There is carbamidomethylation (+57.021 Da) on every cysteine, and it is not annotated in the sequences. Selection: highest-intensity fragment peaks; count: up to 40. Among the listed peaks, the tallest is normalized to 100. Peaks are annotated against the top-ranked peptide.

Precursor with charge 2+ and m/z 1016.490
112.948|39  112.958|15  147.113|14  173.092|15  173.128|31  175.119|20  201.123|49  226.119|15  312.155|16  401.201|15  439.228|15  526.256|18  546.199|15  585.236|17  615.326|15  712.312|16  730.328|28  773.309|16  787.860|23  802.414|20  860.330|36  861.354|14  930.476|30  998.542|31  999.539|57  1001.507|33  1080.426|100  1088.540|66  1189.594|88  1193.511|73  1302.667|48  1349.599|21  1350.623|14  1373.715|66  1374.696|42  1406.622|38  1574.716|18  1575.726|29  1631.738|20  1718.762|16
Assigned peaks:
mz,ion
147.113,y1
173.128,a2
201.123,b2
226.119,internal-GPA
585.236,y4
730.328,y14-H2O^2
773.309,y6
787.860,y15^2
1080.426,y9
1193.511,y10
1349.599,y12
1406.622,y13
1574.716,y15
1575.726,y15 iso1
1631.738,y16
1718.762,y17
Peptide: SILSGPAGGVIGYSSTCYDK (prob. 0.99)
Mods: only the fixed ones; Molecular formula: C88H138N22O31S; Calculated mass: 2030.9619 Da; Cleavages seen: 11 of 19; Observed mass: 2030.965 Da; Order taken from the database: S1-I2, P6-A7, G9-V10, G12-S14, S15-T16, C17-D19

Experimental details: Protein cleavage by trypsin. Precursors were fragmented using HCD.